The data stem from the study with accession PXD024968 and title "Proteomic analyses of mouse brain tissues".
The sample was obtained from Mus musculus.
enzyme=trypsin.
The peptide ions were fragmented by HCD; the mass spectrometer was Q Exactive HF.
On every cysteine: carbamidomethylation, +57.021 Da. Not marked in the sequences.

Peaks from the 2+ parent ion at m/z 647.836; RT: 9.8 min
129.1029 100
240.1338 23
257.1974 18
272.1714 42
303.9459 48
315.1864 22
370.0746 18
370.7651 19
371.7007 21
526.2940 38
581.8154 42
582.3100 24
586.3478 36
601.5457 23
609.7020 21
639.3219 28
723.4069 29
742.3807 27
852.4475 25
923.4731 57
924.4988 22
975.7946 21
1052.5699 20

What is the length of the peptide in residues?
It contains 10 residues.

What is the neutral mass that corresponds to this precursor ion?
Neutral mass = 2 × (m/z − 1.00728) = 1293.657 Da.

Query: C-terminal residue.
Arginine, symbol R.

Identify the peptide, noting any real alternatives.
  DQKAEHWKPR 99%

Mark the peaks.
272.17: y2+; 586.35: y4+; 723.41: y5+; 852.45: y6+; 923.47: y7+; 526.29: y8++; 581.82: y9-NH3++; 639.32: precursor-NH3++